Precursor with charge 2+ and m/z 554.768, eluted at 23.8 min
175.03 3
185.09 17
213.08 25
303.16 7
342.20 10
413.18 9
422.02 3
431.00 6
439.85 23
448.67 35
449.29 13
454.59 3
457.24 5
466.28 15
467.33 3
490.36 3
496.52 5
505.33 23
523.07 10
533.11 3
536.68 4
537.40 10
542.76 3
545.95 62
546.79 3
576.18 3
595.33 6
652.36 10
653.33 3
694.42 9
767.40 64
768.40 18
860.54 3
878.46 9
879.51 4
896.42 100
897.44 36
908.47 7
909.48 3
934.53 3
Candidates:
#1 VLEN[Deamidated]GEYQR | 99%
Mods: deamidation on N4; Elemental formula: C47H73N13O18; Calculated monoisotopic mass: 1107.5197 Da; Matched intensity: 85%; Cleavages seen: 8 of 8; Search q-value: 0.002; Neutral mass: 1107.521 Da; Order taken from the database: none
Assigned peaks:
* 175.03 = y1+
* 185.09 = a2+
* 213.08 = b2+
* 303.16 = y2+
* 342.20 = b3+
* 439.85 = y7-H2O++
* 448.67 = y7++
* 449.29 = y3-NH3+
* 457.24 = b4+
* 466.28 = y3+
* 467.33 = y3+ isotope
* 505.33 = y8++
* 545.95 = prec-H2O++
* 595.33 = y4+
* 652.36 = y5+
* 653.33 = y5+ isotope
* 767.40 = y6+
* 768.40 = y6+ isotope
* 878.46 = y7-H2O+
* 879.51 = y7-H2O+ isotope
* 896.42 = y7+
* 897.44 = y7+ isotope
* 934.53 = b8+

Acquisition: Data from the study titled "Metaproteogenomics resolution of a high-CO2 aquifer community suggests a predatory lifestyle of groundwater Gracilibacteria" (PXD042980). Metaproteogenomics of a high-CO2 cold-water geyser groundwater community enriched in Gracilibacteria, sampled over a 12-day time series. Groundwater was sequentially filtered onto 0.2-µm and 0.1-µm filters; metaproteomes were measured for a time series of 0.2-µm filters, pooled size fractions and a bulk 0.1-µm filter to infer Gracilibacteria lifestyle from expressed proteins. Experimental condition: organism: groundwater microbial community; material: filtered groundwater biomass; setting: high-CO2 cold-water geyser groundwater; extract: SDS protein extract, in-gel tryptic digest. Protein cleavage by trypsin. Acquisition: CID on LTQ Orbitrap Elite. The fragment scans are low resolution (about ±0.5 m/z).